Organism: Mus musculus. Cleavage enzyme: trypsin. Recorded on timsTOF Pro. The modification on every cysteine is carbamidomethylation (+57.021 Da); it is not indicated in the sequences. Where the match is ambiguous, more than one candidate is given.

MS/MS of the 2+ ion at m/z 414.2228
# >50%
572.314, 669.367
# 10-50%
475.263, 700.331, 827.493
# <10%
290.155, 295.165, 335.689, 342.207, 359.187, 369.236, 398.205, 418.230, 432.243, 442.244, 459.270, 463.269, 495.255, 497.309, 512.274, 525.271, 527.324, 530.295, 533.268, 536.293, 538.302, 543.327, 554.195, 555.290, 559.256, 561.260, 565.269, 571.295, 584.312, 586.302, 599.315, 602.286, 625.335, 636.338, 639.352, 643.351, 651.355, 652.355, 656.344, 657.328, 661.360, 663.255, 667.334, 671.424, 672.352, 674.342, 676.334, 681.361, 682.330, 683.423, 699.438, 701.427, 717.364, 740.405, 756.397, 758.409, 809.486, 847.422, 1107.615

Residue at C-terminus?
It is arginine (R).

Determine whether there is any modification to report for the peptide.
No, there is none to report.

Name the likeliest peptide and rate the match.
ASPPGKDR 0.99

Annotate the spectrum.
  398.205 internal-PGKD
  475.263 y4+
  495.255 internal-PPGKD
  538.302 b6+
  555.290 y5-NH3+
  572.314 y5+
  651.355 y6-H2O+
  669.367 y6+
  756.397 y7+

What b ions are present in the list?
b6.